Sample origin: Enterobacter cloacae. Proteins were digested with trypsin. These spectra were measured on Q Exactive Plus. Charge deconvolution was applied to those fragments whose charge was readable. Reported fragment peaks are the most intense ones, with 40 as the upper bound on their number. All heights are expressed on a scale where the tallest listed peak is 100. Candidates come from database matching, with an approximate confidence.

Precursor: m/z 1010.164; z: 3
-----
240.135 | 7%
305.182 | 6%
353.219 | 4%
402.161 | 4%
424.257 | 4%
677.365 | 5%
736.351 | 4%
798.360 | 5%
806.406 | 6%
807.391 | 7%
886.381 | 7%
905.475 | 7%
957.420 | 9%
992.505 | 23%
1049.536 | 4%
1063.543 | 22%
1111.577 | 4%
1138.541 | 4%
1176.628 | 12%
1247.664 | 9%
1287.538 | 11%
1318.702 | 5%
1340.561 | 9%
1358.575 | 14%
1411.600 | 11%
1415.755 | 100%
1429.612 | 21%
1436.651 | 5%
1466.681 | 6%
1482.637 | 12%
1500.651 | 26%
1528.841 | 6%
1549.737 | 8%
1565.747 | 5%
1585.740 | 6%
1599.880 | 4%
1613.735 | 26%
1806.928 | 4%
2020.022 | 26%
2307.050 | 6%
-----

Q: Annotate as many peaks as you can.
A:
305.182 → y3
677.365 → y6
806.406 → y7
905.475 → y8
992.505 → y9
1063.543 → y10
1176.628 → y11
1247.664 → y12
1318.702 → y13
1415.755 → y14
1528.841 → y15
1599.880 → y16
886.381 → b9
957.420 → b10
1287.538 → b14
1358.575 → b15
1429.612 → b16
1500.651 → b17
1613.735 → b18
1340.561 → b15-H2O
1411.600 → b16-H2O
1436.651 → b17-CH4SO
1482.637 → b17-H2O
1549.737 → b18-CH4SO
798.360 → b18-H2O 2+
1585.740 → a18
240.135 → internal PAA
353.219 → internal AALP
424.257 → internal PAALA

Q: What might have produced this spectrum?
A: GGGRPDM[Oxidation]AQAGGTDAAALPAALASVESWVSAK
Chance of being right: 99%

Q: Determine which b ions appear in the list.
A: b9, b10, b14, b15, b16, b17 and b18.

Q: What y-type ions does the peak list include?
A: y3, y6, y7, y8, y9, y10, y11, y12, y13, y14, y15 and y16.

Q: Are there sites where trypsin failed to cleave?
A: Count: 0.